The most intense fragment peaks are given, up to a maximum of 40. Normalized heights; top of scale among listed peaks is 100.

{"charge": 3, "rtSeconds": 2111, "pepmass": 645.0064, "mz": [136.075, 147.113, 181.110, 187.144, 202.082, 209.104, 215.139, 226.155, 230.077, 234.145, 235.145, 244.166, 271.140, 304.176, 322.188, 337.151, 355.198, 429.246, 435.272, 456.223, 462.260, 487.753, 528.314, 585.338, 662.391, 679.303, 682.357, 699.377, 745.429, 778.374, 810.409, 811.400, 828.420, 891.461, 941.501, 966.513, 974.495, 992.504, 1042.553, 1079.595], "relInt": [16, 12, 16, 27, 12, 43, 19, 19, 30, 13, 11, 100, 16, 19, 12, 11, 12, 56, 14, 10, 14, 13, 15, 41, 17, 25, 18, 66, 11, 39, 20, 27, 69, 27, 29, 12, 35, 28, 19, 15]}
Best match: NDTGKYVLTIENGVGQPK [99%]
Mods: none
Elemental formula: C84H137N23O29
Monoisotopic mass: 1931.9953 Da
Share of listed intensity explained: 78%
Peak identities:
- y2, 244.166
- y8, 828.420
- y7, 699.377
- y4, 429.246
- y6, 585.338
- b7, 778.374
- b9-18, 974.495
- b2, 230.077
- y9, 941.501
- b9, 992.504
- b8, 891.461
- y8-17, 811.400
- LT-28 internal, 187.144
- b6, 679.303
- y8-18, 810.409
- y10, 1042.553
- y2-18, 226.155
- LT internal, 215.139
- y7-17, 682.357
- NGV internal, 271.140
- immonium Y, 136.075
- y5, 528.314
- b9-18^2, 487.753
- a2, 202.082
- y3-17, 355.198
- y1, 147.113

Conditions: Material from Sus scrofa domesticus was analysed. Sample conditions: material: decellularized heart extracellular matrix hydrogel. The digestion used trypsin. Run on Q Exactive HF, fragmented with HCD.